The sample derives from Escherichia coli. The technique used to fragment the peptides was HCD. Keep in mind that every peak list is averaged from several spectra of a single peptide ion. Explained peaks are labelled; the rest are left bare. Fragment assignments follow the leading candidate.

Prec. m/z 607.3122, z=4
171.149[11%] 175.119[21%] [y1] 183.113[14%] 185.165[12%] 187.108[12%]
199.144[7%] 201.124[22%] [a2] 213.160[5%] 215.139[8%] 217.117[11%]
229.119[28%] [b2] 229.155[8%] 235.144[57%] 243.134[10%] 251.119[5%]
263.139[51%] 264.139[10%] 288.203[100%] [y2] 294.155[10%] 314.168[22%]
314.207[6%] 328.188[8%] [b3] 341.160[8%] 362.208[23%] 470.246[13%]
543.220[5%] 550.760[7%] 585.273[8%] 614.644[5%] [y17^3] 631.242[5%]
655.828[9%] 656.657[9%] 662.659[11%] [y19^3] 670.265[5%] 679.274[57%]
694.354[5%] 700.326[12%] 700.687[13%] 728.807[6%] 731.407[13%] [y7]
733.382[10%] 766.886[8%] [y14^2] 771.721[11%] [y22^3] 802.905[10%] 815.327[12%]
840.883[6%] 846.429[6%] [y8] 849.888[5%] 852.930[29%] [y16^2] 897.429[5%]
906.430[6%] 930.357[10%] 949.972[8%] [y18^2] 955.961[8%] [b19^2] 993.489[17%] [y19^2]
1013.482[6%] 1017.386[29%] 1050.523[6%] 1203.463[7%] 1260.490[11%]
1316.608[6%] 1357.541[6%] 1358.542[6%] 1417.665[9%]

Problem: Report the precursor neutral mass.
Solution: (m/z − 1.00728) × 4 = 2425.220 Da.

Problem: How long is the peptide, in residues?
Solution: Residue count: 23.

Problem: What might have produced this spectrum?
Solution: LDVLSGHTATNTRVDDGGTLDIR - 0.99

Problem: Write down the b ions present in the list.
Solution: b2, b3 and b19.

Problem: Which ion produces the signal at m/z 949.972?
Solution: That's y18^2 at m/z 949.972, in other words the last 18 residues (GHTATNTRVDDGGTLDIR), charge 2+.

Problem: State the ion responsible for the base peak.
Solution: The signal at m/z 288.203 corresponds to y2, namely the last 2 residues (IR), charge 1+.